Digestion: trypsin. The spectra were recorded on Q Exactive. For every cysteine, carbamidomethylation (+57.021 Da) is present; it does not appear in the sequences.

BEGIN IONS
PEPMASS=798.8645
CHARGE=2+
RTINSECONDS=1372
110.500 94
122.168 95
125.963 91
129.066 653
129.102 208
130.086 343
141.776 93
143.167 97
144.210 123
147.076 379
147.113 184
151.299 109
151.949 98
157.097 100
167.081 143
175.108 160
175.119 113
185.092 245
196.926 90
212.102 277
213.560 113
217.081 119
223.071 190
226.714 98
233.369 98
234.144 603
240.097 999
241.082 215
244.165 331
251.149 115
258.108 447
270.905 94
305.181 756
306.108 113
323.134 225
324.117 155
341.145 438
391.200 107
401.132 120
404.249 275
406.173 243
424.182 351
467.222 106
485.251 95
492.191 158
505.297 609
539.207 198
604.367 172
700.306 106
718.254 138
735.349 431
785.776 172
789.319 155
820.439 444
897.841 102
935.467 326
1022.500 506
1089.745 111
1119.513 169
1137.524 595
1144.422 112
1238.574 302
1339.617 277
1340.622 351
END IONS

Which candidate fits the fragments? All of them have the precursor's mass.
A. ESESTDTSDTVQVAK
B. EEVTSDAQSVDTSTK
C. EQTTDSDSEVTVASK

Candidate C: EQTTDSDSEVTVASK. b and y ions that find a matching peak: 2 for A, 1 for B and 13 for C.

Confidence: 99%
Matched peaks: 147.113 is y(1), 234.144 is y(2), 305.181 is y(3), 404.249 is y(4), 505.297 is y(5), 604.367 is y(6), 820.439 is y(8), 935.467 is y(9), 1022.500 is y(10), 1137.524 is y(11), 1238.574 is y(12), 1339.617 is y(13), 258.108 is b(2), 129.102 is y(1)-H2O, 130.086 is y(1)-NH3, 1119.513 is y(11)-H2O, 240.097 is b(2)-H2O, 241.082 is b(2)-NH3, 341.145 is b(3)-H2O, 217.081 is TD internal, 1340.622 is y(13) iso1